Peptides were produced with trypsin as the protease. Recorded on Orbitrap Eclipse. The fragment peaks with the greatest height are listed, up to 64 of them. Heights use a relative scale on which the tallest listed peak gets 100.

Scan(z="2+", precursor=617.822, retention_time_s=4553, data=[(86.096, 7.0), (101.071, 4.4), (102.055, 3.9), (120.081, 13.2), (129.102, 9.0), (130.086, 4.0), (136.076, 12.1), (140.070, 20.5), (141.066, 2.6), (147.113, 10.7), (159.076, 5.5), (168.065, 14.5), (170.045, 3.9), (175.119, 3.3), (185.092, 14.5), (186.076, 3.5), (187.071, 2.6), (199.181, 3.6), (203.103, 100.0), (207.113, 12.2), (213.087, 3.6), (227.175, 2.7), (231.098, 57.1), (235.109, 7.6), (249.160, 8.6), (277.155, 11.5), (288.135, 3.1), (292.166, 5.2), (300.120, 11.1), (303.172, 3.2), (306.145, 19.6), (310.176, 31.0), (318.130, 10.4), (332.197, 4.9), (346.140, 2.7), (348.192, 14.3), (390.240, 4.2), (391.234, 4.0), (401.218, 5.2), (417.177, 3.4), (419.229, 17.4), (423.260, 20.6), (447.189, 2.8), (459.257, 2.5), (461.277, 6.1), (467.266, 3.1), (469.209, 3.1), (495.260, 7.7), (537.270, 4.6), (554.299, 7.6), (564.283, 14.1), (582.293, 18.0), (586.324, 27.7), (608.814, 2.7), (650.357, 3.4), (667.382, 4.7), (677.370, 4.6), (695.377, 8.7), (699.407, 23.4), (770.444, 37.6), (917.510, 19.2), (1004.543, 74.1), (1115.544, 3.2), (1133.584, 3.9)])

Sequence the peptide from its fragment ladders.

From precursor m/z 617.822 and charge 2+, the neutral mass comes to 1233.629 Da.

y ions, from the C-terminus, starting at water plus a proton (19.018):
y1 147.113: +128.095 = K
y2 310.176: +163.063 = Y
y3 423.260: +113.084 = L/I
y4 586.324: +163.064 = Y
y5 699.407: +113.083 = L/I
y6 770.444: +71.037 = A
y7 917.510: +147.066 = F
y8 1004.543: +87.033 = S
y9 1133.584: +129.041 = E
From: last y ion; to: whole peptide (MH+); difference: 101.05 = T

b ions: N-terminus first, starting mass one proton (1.007):
b2 231.098: +230.091 = tentatively E + T, or M + V, order unknown
b3 318.130: +87.032 = S

Peptide matched to the spectrum: TESFALYIYK, computed mass 1233.628 Da. The mass differences alone cannot distinguish L from I.

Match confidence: near certain
Explained peaks: 147.113: y1, 310.176: y2, 423.260: y3, 586.324: y4, 699.407: y5, 770.444: y6, 917.510: y7, 459.257: y7++, 1004.543: y8, 1133.584: y9, 231.098: b2, 318.130: b3, 129.102: y1-H2O, 130.086: y1-NH3, 292.166: y2-H2O, 213.087: b2-H2O, 300.120: b3-H2O, 447.189: b4-H2O, 203.103: a2, 608.814: parent-H2O++, 207.113: internal SF-CO, 235.109: internal SF, 249.160: internal LY-CO, 277.155: internal LY, 288.135: internal SFA-H2O, 306.145: internal SFA, 332.197: internal FAL, 348.192: internal ALY, 390.240: internal LYI, 419.229: internal SFAL, 461.277: internal ALYI, 495.260: internal FALY, 86.096: Imm-L/I, 102.055: Imm-E, 120.081: Imm-F, 136.076: Imm-Y